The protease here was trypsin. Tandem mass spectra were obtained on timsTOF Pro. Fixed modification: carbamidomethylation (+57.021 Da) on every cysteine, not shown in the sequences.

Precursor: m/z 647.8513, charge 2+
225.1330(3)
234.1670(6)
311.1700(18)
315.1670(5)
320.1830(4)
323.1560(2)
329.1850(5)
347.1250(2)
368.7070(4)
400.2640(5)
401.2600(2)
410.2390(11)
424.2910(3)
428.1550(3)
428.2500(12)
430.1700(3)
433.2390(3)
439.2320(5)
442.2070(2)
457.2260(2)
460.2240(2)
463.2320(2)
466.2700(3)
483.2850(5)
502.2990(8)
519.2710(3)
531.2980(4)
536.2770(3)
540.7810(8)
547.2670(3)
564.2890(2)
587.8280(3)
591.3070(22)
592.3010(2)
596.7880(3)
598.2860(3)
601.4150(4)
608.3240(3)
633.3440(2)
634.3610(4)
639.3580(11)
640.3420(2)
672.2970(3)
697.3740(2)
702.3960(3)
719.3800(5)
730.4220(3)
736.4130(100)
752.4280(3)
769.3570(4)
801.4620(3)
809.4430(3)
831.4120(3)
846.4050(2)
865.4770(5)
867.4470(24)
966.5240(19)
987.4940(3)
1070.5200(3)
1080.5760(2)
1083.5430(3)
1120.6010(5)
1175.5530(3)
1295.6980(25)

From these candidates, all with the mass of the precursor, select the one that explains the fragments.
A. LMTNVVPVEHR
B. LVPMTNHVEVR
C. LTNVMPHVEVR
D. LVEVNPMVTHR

LTNVMPHVEVR, option C. Count of matched b and y ions: 5 for A, 5 for B, 13 for C and 2 for D.

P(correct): 99%
Annotated peaks:
- y4+, 502.30
- y5+, 639.36
- y5++, 320.18
- y6+, 736.41
- y6++, 368.71
- y7+, 867.45
- y8+, 966.52
- y9+, 1080.58
- y9++, 540.78
- y10++, 591.31
- b3+, 329.19
- b4+, 428.25
- b10+, 1120.60
- y6-NH3+, 719.38
- b3-H2O+, 311.17
- b4-H2O+, 410.24
- int(TNV), 315.17
- int(PHVE), 463.23